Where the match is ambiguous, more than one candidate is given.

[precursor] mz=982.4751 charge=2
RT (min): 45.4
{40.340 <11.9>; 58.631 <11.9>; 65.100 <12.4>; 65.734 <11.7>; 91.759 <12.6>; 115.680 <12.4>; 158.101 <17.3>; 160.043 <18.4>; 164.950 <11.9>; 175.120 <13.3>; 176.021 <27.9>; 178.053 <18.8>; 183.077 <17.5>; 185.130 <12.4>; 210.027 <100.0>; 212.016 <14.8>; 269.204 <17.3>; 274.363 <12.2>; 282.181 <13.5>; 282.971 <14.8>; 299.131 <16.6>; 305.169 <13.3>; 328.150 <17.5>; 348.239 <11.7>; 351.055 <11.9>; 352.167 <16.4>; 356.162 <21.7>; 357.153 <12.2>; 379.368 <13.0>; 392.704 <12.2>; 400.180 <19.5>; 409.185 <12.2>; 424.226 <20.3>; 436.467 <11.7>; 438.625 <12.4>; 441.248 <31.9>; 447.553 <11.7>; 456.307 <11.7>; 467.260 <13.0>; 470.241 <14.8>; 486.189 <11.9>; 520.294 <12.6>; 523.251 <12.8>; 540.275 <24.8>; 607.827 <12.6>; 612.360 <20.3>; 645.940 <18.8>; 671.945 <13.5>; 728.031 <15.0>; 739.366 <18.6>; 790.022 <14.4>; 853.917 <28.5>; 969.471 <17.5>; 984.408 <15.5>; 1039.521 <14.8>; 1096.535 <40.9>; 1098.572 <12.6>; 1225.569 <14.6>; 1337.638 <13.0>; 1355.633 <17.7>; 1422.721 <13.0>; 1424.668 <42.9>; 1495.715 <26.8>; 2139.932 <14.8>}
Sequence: GSNPLAAQEGAGATTSYAAAR
Estimated confidence: fairly confident
PTMs: none
Explained intensity: 23%
Backbone bonds with an ion: 8 of 20
Species: Chlamydomonas reinhardtii
Stretches of unproven order: G1-P4, A7-Q8, A11-T14, T15-A20
Fragment ions:
{40.340 <11.9> [?]; 58.631 <11.9> [?]; 65.100 <12.4> [?]; 65.734 <11.7> [?]; 91.759 <12.6> [?]; 115.680 <12.4> [?]; 158.101 <17.3> [?]; 160.043 <18.4> [?]; 164.950 <11.9> [?]; 175.120 <13.3> [y1]; 176.021 <27.9> [?]; 178.053 <18.8> [?]; 183.077 <17.5> [?]; 185.130 <12.4> [?]; 210.027 <100.0> [?]; 212.016 <14.8> [?]; 269.204 <17.3> [?]; 274.363 <12.2> [?]; 282.181 <13.5> [PLA internal]; 282.971 <14.8> [?]; 299.131 <16.6> [?]; 305.169 <13.3> [?]; 328.150 <17.5> [?]; 348.239 <11.7> [?]; 351.055 <11.9> [?]; 352.167 <16.4> [?]; 356.162 <21.7> [b4]; 357.153 <12.2> [?]; 379.368 <13.0> [?]; 392.704 <12.2> [?]; 400.180 <19.5> [AAQE internal]; 409.185 <12.2> [?]; 424.226 <20.3> [?]; 436.467 <11.7> [?]; 438.625 <12.4> [?]; 441.248 <31.9> [?]; 447.553 <11.7> [?]; 456.307 <11.7> [?]; 467.260 <13.0> [?]; 470.241 <14.8> [?]; 486.189 <11.9> [?]; 520.294 <12.6> [?]; 523.251 <12.8> [b6-NH3]; 540.275 <24.8> [b6]; 607.827 <12.6> [?]; 612.360 <20.3> [?]; 645.940 <18.8> [?]; 671.945 <13.5> [?]; 728.031 <15.0> [?]; 739.366 <18.6> [b8]; 790.022 <14.4> [?]; 853.917 <28.5> [?]; 969.471 <17.5> [?]; 984.408 <15.5> [?]; 1039.521 <14.8> [y11]; 1096.535 <40.9> [y12]; 1098.572 <12.6> [?]; 1225.569 <14.6> [b14]; 1337.638 <13.0> [?]; 1355.633 <17.7> [?]; 1422.721 <13.0> [?]; 1424.668 <42.9> [y15]; 1495.715 <26.8> [y16]; 2139.932 <14.8> [?]}

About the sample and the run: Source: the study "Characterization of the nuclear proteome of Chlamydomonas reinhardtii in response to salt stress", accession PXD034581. Sample organism: Chlamydomonas reinhardtii. The study examines how the green alga Chlamydomonas reinhardtii adapts to moderate salt stress, which raises neutral lipid content without slowing growth. Exponential-phase cultures were given 0.1 M NaCl or plain TAP medium for 24 hours, and the nuclear proteome was compared in three biological replicates per condition. Experimental condition: strain: CC-503 cw92 mt+; material: cells; extract: nuclear proteins; medium: TAP medium; time: 24 h. Digestion enzyme: trypsin. MS/MS acquired on maXis.